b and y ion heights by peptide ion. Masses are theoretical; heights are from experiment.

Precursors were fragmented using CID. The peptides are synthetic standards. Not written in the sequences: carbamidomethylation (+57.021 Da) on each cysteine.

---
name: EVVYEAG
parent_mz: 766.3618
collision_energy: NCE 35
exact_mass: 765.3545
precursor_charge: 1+
data:
  276.119: 2  # y3
  328.187: 5  # b3
  439.182: 15  # y4
  491.250: 11  # b4
  538.251: 9  # y5
  620.293: 54  # b5
  637.319: 1  # y6
  691.330: 100  # b6

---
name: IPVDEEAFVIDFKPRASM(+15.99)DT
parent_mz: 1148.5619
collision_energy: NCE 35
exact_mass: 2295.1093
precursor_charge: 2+
data:
  425.239: 3  # b4
  554.282: 3  # b5
  592.274: 2  # y10²⁺
  683.325: 6  # b6
  696.298: 1  # y6
  754.362: 10  # b7
  771.885: 2  # y13²⁺
  793.351: 54  # y7
  807.403: 3  # y14²⁺
  871.925: 3  # y15²⁺
  878.967: 2  # b15²⁺
  901.430: 13  # b8
  914.486: 4  # b16²⁺
  921.446: 19  # y8
  936.446: 17  # y16²⁺
  958.002: 4  # b17²⁺
  993.959: 10  # y17²⁺
  1000.499: 41  # b9
  1031.519: 5  # b18²⁺
  1043.494: 7  # y18²⁺
  1068.514: 100  # y9
  1089.033: 70  # b19²⁺
  1092.020: 20  # y19²⁺
  1113.583: 19  # b10
  1183.541: 38  # y10
  1228.610: 55  # b11
  1296.625: 44  # y11
  1375.678: 10  # b12
  1395.694: 22  # y12
  1503.773: 13  # b13
  1542.762: 15  # y13
  1613.799: 11  # y14
  1742.842: 4  # y15
  1871.884: 3  # y16
  1986.911: 1  # y17

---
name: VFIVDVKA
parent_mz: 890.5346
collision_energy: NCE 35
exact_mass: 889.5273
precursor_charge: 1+
data:
  317.218: 10  # y3
  360.228: 15  # b3
  432.245: 10  # y4
  459.297: 19  # b4
  531.314: 19  # y5
  574.324: 100  # b5
  644.398: 9  # y6
  673.392: 82  # b6
  791.466: 3  # y7
  801.487: 23  # b7

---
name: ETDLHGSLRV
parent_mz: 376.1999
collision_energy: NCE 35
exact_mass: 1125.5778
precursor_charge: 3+
data:
  118.086: 2  # y1
  231.098: 21  # b2
  274.187: 1  # y2
  298.637: 10  # b5²⁺
  327.148: 7  # b6²⁺
  334.696: 10  # y6²⁺
  346.124: 10  # b3
  370.664: 53  # b7²⁺
  387.271: 2  # y3
  391.238: 23  # y7²⁺
  448.751: 100  # y8²⁺
  474.303: 8  # y4
  499.275: 1  # y9²⁺
  505.257: 13  # b9²⁺
  531.325: 12  # y5
  596.267: 1  # b5

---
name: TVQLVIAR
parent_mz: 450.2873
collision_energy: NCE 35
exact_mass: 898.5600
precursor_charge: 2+
data:
  175.119: 12  # y1
  201.123: 33  # b2
  229.658: 1  # y4²⁺
  246.156: 15  # y2
  329.182: 19  # b3
  350.229: 70  # y6²⁺
  359.240: 31  # y3
  399.763: 3  # y7²⁺
  442.266: 36  # b4
  458.309: 28  # y4
  541.334: 17  # b5
  571.393: 37  # y5
  654.419: 7  # b6
  699.451: 100  # y6
  725.456: 4  # b7

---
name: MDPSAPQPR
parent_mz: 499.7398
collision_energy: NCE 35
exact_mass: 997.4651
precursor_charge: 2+
data:
  247.075: 5  # b2
  272.172: 3  # y2
  376.706: 100  # y7²⁺
  434.220: 2  # y8²⁺
  568.320: 2  # y5
  655.352: 1  # y6
  727.308: 1  # b7
  752.405: 13  # y7
  867.432: 2  # y8

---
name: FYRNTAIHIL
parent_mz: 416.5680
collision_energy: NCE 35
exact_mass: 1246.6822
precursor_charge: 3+
data:
  132.102: 3  # y1
  234.124: 3  # b3²⁺
  245.186: 7  # y2
  248.168: 2  # y4²⁺
  283.687: 20  # y5²⁺
  291.145: 5  # b4²⁺
  311.139: 9  # b2
  334.211: 9  # y6²⁺
  341.669: 24  # b5²⁺
  377.188: 55  # b6²⁺
  382.245: 11  # y3
  391.232: 2  # y7²⁺
  467.240: 2  # b3
  469.283: 56  # y8²⁺
  495.329: 100  # y4
  502.259: 49  # b8²⁺
  550.814: 69  # y9²⁺
  558.801: 43  # b9²⁺
  566.366: 28  # y5
  581.283: 10  # b4
  667.414: 2  # y6
  682.331: 3  # b5
  753.368: 1  # b6
  866.452: 2  # b7

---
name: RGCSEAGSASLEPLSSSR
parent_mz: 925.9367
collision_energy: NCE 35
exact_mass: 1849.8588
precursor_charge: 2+
data:
  349.183: 2  # y3
  436.215: 3  # y4
  461.193: 2  # b4
  590.235: 12  # b5
  646.352: 77  # y6
  661.272: 3  # b6
  718.294: 3  # b7
  739.360: 1  # y15²⁺
  775.394: 4  # y7
  805.326: 4  # b8
  838.881: 1  # b17²⁺
  876.363: 7  # b9
  888.479: 4  # y8
  963.395: 5  # b10
  975.511: 7  # y9
  1046.548: 7  # y10
  1076.479: 13  # b11
  1133.580: 3  # y11
  1190.601: 8  # y12
  1205.521: 100  # b12
  1261.638: 25  # y13
  1390.681: 4  # y14
  1415.658: 8  # b14
  1477.713: 3  # y15
  1502.690: 3  # b15
  1589.722: 2  # b16
  1637.744: 3  # y16
  1676.754: 5  # b17
  1694.765: 11  # y17

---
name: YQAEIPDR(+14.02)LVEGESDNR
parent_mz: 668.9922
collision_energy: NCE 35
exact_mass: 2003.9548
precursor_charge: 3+
data:
  289.162: 3  # y2
  292.129: 11  # b2
  363.166: 3  # b3
  491.221: 2  # y4
  492.209: 4  # b4
  494.248: 1  # b8²⁺
  550.790: 2  # b9²⁺
  594.802: 2  # y10²⁺
  600.325: 9  # b10²⁺
  605.293: 7  # b5
  620.263: 2  # y5
  652.315: 2  # y11²⁺
  677.285: 3  # y6
  693.357: 1  # b12²⁺
  700.842: 37  # y12²⁺
  757.878: 15  # b13²⁺
  806.328: 6  # y7
  821.905: 19  # y14²⁺
  857.424: 100  # y15²⁺
  858.907: 4  # b15²⁺
  905.396: 1  # y8
  921.453: 1  # y16²⁺

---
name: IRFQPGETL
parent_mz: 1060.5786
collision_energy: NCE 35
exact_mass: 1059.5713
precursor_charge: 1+
data:
  417.261: 5  # b3
  516.266: 37  # y5
  545.319: 17  # b4
  699.394: 6  # b6
  828.436: 61  # b7
  929.484: 10  # b8
  947.495: 100  # y8

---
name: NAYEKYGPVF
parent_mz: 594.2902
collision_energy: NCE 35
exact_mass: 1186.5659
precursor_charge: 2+
data:
  186.087: 16  # b2
  265.155: 1  # y2
  349.151: 45  # b3
  362.207: 10  # y3
  413.690: 1  # b7²⁺
  419.229: 7  # y4
  420.219: 2  # y7²⁺
  462.217: 10  # b8²⁺
  478.193: 25  # b4
  501.750: 30  # y8²⁺
  511.751: 52  # b9²⁺
  537.269: 14  # y9²⁺
  582.292: 16  # y5
  606.288: 6  # b5
  710.387: 27  # y6
  769.352: 8  # b6
  826.373: 14  # b7
  839.430: 84  # y7
  923.426: 1  # b8
  1002.493: 100  # y8
  1022.494: 18  # b9
  1073.530: 1  # y9

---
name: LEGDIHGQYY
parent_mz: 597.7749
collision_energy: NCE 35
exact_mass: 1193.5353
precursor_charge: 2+
data:
  182.081: 10  # y1
  243.134: 31  # b2
  300.155: 3  # b3
  345.145: 41  # y2
  415.182: 10  # b4
  425.706: 3  # b8²⁺
  476.712: 3  # y8²⁺
  507.238: 56  # b9²⁺
  528.266: 5  # b5
  530.225: 5  # y4
  541.233: 6  # y9²⁺
  665.325: 19  # b6
  667.283: 13  # y5
  722.347: 2  # b7
  780.367: 19  # y6
  850.405: 54  # b8
  895.394: 4  # y7
  952.416: 100  # y8
  1013.469: 41  # b9
  1081.458: 8  # y9

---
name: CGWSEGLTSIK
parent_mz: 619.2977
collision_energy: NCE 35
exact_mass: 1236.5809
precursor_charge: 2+
data:
  218.059: 7  # b2
  260.197: 4  # y2
  347.229: 11  # y3
  404.139: 47  # b3
  448.277: 20  # y4
  491.171: 9  # b4
  510.772: 4  # y9²⁺
  561.361: 5  # y5
  677.235: 2  # b6
  747.425: 26  # y7
  790.319: 7  # b7
  834.457: 100  # y8
  891.367: 5  # b8
  978.399: 2  # b9
  1020.536: 22  # y9
  1077.557: 4  # y10
  1091.483: 4  # b10

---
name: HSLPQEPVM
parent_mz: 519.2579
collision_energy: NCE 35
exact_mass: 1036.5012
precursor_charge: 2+
data:
  150.058: 4  # y1
  225.098: 3  # b2
  249.127: 3  # y2
  338.182: 11  # b3
  346.180: 75  # y3
  395.198: 23  # b7²⁺
  435.235: 3  # b4
  444.732: 65  # b8²⁺
  475.222: 11  # y4
  563.294: 14  # b5
  692.336: 100  # b6
  700.333: 15  # y6
  789.389: 2  # b7
  888.457: 47  # b8